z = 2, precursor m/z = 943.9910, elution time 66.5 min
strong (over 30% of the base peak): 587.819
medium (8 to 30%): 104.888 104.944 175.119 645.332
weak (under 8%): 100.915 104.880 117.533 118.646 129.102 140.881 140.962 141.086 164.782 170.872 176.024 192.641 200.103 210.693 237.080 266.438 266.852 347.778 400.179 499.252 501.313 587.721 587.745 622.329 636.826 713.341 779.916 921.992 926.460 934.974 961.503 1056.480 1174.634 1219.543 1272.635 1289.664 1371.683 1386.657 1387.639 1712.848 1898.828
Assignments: [(175.119, "y1"), (200.103, "b2"), (400.179, "b4"), (499.252, "b5"), (501.313, "y4"), (587.819, "y10++"), (636.826, "y11-NH3++"), (645.332, "y11++"), (713.341, "b7"), (779.916, "y14++"), (926.460, "b9"), (934.974, "parent-H2O++"), (961.503, "y8"), (1174.634, "y10"), (1272.635, "y11-NH3"), (1289.664, "y11"), (1371.683, "y12-NH3"), (1386.657, "b13"), (1712.848, "b16")]
Possible sequences:
1) AQEAVVN(deam)GRPFSENLVR - 0.99
Modified residues: deamidation on N7
Share of listed intensity explained: 71%
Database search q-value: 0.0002
Source protein: F-ATPase gamma subunit (Mp_5g19870, A0AAF6BK76)
Protein positions: 95-111
Species: Marchantia polymorpha
Neutral mass: 1885.967 Da

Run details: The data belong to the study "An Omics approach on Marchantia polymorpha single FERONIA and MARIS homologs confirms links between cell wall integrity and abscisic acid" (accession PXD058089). Sample: Marchantia polymorpha. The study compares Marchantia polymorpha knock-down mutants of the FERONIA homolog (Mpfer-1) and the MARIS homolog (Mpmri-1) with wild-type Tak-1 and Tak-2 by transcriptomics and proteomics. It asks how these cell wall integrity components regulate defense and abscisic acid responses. Sample details: run type: fraction series; material: thallus with rhizoids; pooled conditions: Tak-1, Tak-2, Mpfer-1, Mpmri-1; extract: strong cation exchange fractionation; fraction: SCX fraction 7. The protease here was trypsin. The peptide ions were fragmented by HCD; the mass spectrometer was Q Exactive Plus.